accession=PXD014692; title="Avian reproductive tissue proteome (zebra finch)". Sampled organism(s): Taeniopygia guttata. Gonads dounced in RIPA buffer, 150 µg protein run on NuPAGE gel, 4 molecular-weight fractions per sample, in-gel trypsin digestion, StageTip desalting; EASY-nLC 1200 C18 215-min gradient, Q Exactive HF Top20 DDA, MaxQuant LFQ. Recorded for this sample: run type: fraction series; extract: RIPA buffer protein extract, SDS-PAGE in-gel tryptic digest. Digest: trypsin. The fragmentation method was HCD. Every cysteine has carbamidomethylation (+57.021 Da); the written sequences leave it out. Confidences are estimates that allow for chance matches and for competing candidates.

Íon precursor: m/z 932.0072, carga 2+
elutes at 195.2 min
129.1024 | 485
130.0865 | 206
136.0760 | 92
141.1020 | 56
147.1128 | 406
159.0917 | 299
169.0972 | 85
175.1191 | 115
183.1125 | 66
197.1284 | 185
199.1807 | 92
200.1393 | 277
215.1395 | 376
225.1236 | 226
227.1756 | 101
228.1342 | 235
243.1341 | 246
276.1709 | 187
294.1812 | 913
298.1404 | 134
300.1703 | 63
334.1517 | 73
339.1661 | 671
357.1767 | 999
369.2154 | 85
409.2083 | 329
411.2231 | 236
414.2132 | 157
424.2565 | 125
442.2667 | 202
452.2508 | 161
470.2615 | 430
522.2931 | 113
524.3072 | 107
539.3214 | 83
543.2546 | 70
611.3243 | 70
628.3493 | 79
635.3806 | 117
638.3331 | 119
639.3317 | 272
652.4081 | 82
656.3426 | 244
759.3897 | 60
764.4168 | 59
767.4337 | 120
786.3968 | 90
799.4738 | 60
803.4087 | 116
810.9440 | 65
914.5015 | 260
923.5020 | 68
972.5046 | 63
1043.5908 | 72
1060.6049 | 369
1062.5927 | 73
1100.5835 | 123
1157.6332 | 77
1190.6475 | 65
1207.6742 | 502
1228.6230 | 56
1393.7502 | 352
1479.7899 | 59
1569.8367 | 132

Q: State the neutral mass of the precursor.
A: M = (m/z − 1.00728) × 2 = 1862.000 Da.

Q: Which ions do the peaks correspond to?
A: y1+ 147.1128, y2+ 294.1812, y3+ 409.2083, y4+ 522.2931, y5+ 635.3806, y6+ 764.4168, y9+ 1060.6049, y10+ 1207.6742, y11+ 1393.7502, y13++ 810.9440, b2+ 243.1341, b3+ 357.1767, b4+ 470.2615, b5+ 656.3426, b6+ 803.4087, b13+ 1569.8367, y1-H2O+ 129.1024, y1-NH3+ 130.0865, y2-H2O+ 276.1709, y8-H2O+ 914.5015, y10-NH3+ 1190.6475, b2-H2O+ 225.1236, b3-H2O+ 339.1661, b4-H2O+ 452.2508, b5-H2O+ 638.3331, a2+ 215.1395, a4+ 442.2667, a5+ 628.3493, prec-NH3++ 923.5020, int(PA-CO) 141.1020, int(PA) 169.0972, int(LI-CO) 199.1807, int(IN-CO) 200.1393, int(LI) 227.1756, int(IN) 228.1342, int(PAE) 298.1404, int(LW) 300.1703, int(PAEL) 411.2231, int(NLW) 414.2132, int(PAELI) 524.3072, int(PAELID) 639.3317, imm W 159.0917

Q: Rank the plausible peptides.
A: EINLWFKPAELIDFK (secure)

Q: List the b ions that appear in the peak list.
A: b2, b3, b4, b5, b6 and b13.

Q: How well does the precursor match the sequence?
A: The m/z should be 932.0062 in theory, so the error is +1.1 ppm.

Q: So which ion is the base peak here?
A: It is b3+ at m/z 357.1767: the first 3 residues (EIN), charge 1+.